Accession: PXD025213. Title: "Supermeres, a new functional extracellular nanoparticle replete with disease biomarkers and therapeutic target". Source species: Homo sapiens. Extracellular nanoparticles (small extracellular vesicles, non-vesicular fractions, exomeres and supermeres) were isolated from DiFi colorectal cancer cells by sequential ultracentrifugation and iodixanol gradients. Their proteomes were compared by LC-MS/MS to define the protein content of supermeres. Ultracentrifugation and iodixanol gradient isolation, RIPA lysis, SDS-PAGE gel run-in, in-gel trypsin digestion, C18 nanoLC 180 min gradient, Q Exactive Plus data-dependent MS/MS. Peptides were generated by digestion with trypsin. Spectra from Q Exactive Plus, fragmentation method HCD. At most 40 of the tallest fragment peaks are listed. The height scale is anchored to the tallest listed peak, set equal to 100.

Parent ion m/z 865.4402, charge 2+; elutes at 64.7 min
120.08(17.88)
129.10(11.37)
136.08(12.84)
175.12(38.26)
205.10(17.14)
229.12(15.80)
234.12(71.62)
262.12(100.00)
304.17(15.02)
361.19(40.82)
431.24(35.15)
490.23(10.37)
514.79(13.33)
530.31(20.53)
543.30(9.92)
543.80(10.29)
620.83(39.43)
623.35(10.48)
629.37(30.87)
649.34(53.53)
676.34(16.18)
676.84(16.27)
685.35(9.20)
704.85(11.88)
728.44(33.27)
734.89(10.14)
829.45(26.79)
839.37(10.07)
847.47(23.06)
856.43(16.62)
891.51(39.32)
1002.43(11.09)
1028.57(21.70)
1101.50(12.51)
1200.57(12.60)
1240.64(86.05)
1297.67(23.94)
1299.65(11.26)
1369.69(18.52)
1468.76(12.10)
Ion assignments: immonium F = 120.08, immonium Y = 136.08, y1 = 175.12, int(VE) = 229.12, a2 = 234.12, b2 = 262.12, b3 = 361.19, y4 = 431.24, b4 = 490.23, y9^2 = 514.79, y5 = 530.31, y11^2 = 620.83, y6 = 629.37, y12-H2O^2 = 676.34, y12-NH3^2 = 676.84, y12^2 = 685.35, y7 = 728.44, y13^2 = 734.89, b7 = 839.37, precursor-H2O^2 = 856.43, y8 = 891.51, b8 = 1002.43, y9 = 1028.57, b9 = 1101.50, b10 = 1200.57, y11 = 1240.64, b11 = 1299.65, y12 = 1369.69, y13 = 1468.76
Proposed sequence: [+57.0215]-GFVEPDHYVVVGAQR
Estimated confidence: low, 60%
Runners-up: none found
Observed mass: 1728.866 Da